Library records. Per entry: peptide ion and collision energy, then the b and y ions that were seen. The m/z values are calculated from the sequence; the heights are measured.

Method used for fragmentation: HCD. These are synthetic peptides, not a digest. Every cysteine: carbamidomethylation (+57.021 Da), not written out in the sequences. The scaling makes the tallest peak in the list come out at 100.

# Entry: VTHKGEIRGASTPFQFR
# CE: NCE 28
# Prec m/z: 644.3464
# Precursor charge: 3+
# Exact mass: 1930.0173
• '175.119': 17 y(1)
• '201.123': 6 b(2)
• '338.182': 15 b(3)
• '347.687': 4 y(5)^2
• '450.246': 2 y(3)
• '466.277': 8 b(4)
• '523.299': 3 b(5)
• '597.314': 4 y(4)
• '619.336': 5 b(12)^2
• '640.349': 32 y(11)^2
• '652.341': 5 b(6)
• '694.367': 10 y(5)
• '704.870': 7 y(12)^2
• '733.381': 100 y(13)^2
• '797.428': 89 y(14)^2
• '805.426': 4 b(15)^2
• '865.958': 39 y(15)^2
• '916.482': 5 y(16)^2
• '1010.505': 3 y(9)

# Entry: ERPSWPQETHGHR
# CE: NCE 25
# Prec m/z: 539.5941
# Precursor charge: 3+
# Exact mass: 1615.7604
• '175.119': 30 y(1)
• '253.633': 27 y(4)^2
• '286.151': 18 b(2)
• '304.157': 42 y(5)^2
• '312.178': 4 y(2)
• '328.661': 5 b(5)^2
• '368.678': 15 y(6)^2
• '369.199': 36 y(3)
• '377.188': 16 b(6)^2
• '441.217': 20 b(7)^2
• '481.234': 79 y(8)^2
• '505.738': 18 b(8)^2
• '506.258': 50 y(4)
• '556.262': 6 b(9)^2
• '607.306': 39 y(5)
• '624.791': 20 b(10)^2
• '653.302': 17 b(11)^2
• '656.315': 100 b(5)
• '666.316': 48 y(11)^2
• '721.832': 35 b(12)^2
• '736.349': 51 y(6)
• '864.407': 18 y(7)
• '881.426': 13 b(7)
• '961.460': 20 y(8)
• '1010.469': 23 b(8)
• '1111.517': 18 b(9)

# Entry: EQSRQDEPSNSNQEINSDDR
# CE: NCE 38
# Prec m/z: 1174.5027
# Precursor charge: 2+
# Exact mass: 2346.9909
• '175.119': 65 y(1)
• '258.108': 5 b(2)
• '290.146': 100 y(2)
• '405.173': 6 y(3)
• '492.205': 8 y(4)
• '501.242': 14 b(4)
• '606.248': 14 y(5)
• '629.300': 4 b(5)
• '719.332': 20 y(6)
• '744.327': 86 b(6)
• '848.374': 8 y(7)
• '873.370': 36 b(7)
• '976.433': 5 y(8)
• '1057.454': 2 b(9)
• '1090.476': 4 y(9)
• '1109.981': 6 y(19)^2
• '1171.497': 2 b(10)
• '1177.508': 5 y(10)
• '1291.551': 2 y(11)
• '1372.572': 2 b(12)
• '1475.636': 19 y(13)
• '1604.678': 7 y(14)

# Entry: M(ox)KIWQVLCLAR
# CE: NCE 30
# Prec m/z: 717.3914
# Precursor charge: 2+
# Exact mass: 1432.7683
• '175.119': 10 y(1)
• '246.156': 6 y(2)
• '276.138': 36 b(2)
• '359.240': 1 y(3)
• '389.222': 45 b(3)
• '519.271': 10 y(4)
• '575.301': 4 b(4)
• '632.355': 20 y(5)
• '643.874': 5 y(10)^2
• '703.360': 2 b(5)
• '731.423': 22 y(6)
• '802.428': 2 b(6)
• '859.482': 34 y(7)
• '1045.561': 100 y(8)
• '1158.645': 51 y(9)
• '1286.740': 2 y(10)

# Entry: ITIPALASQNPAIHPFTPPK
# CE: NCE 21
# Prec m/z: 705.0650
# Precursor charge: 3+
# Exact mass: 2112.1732
• '147.113': 2 y(1)
• '215.139': 13 b(2)
• '328.223': 2 b(3)
• '341.218': 6 y(3)
• '552.814': 2 y(10)^2
• '609.835': 1 y(11)^2
• '686.387': 6 y(6)
• '714.404': 2 b(14)^2
• '717.380': 10 y(13)^2
• '752.899': 10 y(14)^2
• '809.441': 5 y(15)^2
• '823.446': 2 y(7)
• '844.960': 4 y(16)^2
• '893.486': 100 y(17)^2
• '950.028': 16 y(18)^2
• '1000.552': 2 y(19)^2

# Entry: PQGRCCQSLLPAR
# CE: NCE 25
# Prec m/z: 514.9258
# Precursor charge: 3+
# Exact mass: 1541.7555
• '175.119': 10 y(1)
• '226.119': 21 b(2)
• '300.140': 2 b(5)^2
• '343.209': 30 y(3)
• '380.155': 3 b(6)^2
• '444.184': 25 b(7)^2
• '456.293': 27 y(4)
• '487.700': 24 b(8)^2
• '544.242': 26 b(9)^2
• '569.377': 17 y(5)
• '600.784': 13 b(10)^2
• '656.409': 24 y(6)
• '659.329': 100 y(11)^2
• '723.359': 76 y(12)^2

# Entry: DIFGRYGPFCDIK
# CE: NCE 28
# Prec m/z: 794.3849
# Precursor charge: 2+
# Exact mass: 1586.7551
• '147.113': 37 y(1)
• '229.118': 12 b(2)
• '260.197': 87 y(2)
• '375.224': 10 y(3)
• '376.187': 2 b(3)
• '535.254': 10 y(4)
• '589.309': 11 b(5)
• '606.795': 6 y(10)^2
• '607.277': 6 b(10)^2
• '664.790': 11 b(11)^2
• '680.329': 25 y(11)^2
• '736.871': 49 y(12)^2
• '752.373': 6 b(6)
• '779.376': 9 y(6)
• '809.394': 11 b(7)
• '836.397': 9 y(7)
• '999.460': 9 y(8)
• '1053.515': 14 b(9)
• '1212.583': 5 y(10)
• '1213.546': 11 b(10)
• '1328.573': 100 b(11)
• '1359.651': 7 y(11)
• '1441.657': 21 b(12)

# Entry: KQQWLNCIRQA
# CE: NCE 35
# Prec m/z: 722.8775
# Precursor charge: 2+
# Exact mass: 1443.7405
• '218.114': 4 y(2)
• '257.161': 23 b(2)
• '374.215': 29 y(3)
• '385.219': 18 b(3)
• '487.299': 19 y(4)
• '536.274': 5 b(8)^2
• '571.299': 10 b(4)
• '614.324': 6 b(9)^2
• '647.329': 29 y(5)
• '761.372': 85 y(6)
• '874.456': 97 y(7)
• '1060.536': 100 y(8)
• '1188.594': 100 y(9)
• '1316.653': 40 y(10)

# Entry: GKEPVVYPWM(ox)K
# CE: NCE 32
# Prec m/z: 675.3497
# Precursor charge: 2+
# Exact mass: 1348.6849
• '147.113': 6 y(1)
• '186.124': 86 b(2)
• '256.147': 3 b(5)^2
• '294.148': 22 y(2)
• '315.166': 84 b(3)
• '370.675': 1 y(5)^2
• '412.219': 3 b(4)
• '435.740': 1 b(8)^2
• '480.228': 7 y(3)
• '511.287': 4 b(5)
• '518.270': 14 y(8)^2
• '577.280': 100 y(4)
• '582.792': 1 y(9)^2
• '602.297': 1 b(10)^2
• '610.356': 6 b(6)
• '646.839': 1 y(10)^2
• '740.344': 38 y(5)
• '773.419': 7 b(7)
• '839.412': 20 y(6)
• '870.472': 1 b(8)
• '938.480': 5 y(7)
• '1035.533': 48 y(8)
• '1056.551': 1 b(9)
• '1164.576': 6 y(9)
• '1203.587': 1 b(10)